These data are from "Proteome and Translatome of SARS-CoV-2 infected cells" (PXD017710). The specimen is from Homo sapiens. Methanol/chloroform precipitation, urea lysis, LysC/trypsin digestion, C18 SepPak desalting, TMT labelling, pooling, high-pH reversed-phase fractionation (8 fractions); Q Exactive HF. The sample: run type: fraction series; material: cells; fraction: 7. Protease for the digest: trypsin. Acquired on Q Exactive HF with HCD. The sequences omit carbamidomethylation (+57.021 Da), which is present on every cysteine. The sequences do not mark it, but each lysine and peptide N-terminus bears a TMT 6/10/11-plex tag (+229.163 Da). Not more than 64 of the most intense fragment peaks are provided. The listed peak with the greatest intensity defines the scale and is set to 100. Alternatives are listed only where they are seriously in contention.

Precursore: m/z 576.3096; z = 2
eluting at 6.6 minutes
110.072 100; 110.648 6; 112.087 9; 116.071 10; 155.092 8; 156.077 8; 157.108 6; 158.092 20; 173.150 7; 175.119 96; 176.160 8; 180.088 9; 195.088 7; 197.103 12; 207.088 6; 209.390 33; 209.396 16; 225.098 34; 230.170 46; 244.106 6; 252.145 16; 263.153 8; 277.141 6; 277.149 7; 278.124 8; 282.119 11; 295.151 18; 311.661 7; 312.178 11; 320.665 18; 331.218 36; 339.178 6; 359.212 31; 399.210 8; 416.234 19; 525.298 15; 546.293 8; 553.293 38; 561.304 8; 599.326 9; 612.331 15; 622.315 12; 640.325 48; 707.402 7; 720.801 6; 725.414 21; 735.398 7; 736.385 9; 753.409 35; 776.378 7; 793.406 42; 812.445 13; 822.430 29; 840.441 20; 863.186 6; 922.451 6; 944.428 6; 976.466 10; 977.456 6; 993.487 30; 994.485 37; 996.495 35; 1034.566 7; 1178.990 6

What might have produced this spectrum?
EGHSLSHR
Confidence: 99%
Also possible: nothing close

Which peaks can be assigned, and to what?
y(1) at 175.119, y(2) at 312.178, y(3) at 399.210, y(5) at 599.326, y(6) at 736.385, y(7) at 793.406, b(1) at 359.212, b(2) at 416.234, b(3) at 553.293, b(4) at 640.325, b(4)^2 at 320.665, b(5) at 753.409, b(6) at 840.441, y(1)-18 at 157.108, y(1)-17 at 158.092, y(2)-17 at 295.151, y(7)-17 at 776.378, b(4)-18 at 622.315, b(4)-18^2 at 311.661, b(5)-18 at 735.398, b(6)-18 at 822.430, a(1) at 331.218, a(3) at 525.298, a(4) at 612.331, a(5) at 725.414, a(6) at 812.445, int(GH) at 195.088, int(HS-28) at 197.103, int(HS-18) at 207.088, int(HS) at 225.098, int(GHS) at 282.119, imm H at 110.072, imm R-17 at 112.087, cleaved tag at 230.170

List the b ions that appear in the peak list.
b1, b2, b3, b4, b5 and b6.

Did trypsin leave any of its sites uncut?
It has none.

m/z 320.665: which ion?
The peak at m/z 320.665 belongs to b(4)^2, i.e. the first 4 residues (EGHS), charge 2+.

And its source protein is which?
Malonate--CoA ligase ACSF3, mitochondrial (ACSF3, Q4G176), residues 524 to 531.